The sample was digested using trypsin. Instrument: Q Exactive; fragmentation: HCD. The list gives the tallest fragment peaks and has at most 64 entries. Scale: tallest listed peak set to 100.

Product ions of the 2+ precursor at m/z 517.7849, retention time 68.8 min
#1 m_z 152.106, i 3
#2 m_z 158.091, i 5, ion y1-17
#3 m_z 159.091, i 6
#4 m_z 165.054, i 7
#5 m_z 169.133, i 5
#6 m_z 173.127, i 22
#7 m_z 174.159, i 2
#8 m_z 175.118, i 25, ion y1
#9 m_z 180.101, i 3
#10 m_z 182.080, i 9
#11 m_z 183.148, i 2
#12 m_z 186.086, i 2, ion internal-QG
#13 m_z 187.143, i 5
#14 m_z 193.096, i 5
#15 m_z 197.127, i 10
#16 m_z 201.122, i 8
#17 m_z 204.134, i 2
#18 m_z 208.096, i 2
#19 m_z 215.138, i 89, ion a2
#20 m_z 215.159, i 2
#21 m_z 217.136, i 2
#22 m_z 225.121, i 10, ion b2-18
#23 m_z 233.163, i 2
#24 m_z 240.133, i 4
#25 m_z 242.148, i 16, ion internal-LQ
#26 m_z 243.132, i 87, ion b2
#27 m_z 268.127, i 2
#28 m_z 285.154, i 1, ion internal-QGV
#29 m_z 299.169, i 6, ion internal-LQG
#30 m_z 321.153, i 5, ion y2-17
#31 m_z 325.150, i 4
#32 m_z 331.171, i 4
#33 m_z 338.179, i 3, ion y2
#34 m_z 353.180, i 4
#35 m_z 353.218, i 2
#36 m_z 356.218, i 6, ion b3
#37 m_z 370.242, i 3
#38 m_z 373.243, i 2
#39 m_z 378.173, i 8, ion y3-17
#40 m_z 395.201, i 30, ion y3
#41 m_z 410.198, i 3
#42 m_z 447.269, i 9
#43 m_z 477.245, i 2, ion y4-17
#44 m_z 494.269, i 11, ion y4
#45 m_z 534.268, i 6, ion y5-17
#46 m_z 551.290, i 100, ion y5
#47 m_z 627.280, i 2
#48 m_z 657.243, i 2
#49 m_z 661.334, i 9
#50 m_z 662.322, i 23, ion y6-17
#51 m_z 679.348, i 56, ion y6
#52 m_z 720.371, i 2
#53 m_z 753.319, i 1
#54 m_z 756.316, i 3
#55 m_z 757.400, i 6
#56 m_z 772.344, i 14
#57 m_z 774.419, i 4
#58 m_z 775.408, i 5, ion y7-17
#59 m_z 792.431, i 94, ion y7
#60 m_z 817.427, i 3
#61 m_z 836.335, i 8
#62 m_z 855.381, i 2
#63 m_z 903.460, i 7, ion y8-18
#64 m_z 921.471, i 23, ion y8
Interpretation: LELQGVGYR
Estimated confidence: 0.60
Close rivals: LEIQGVGYR, 0.35
These differ only by I and L, which have the same mass.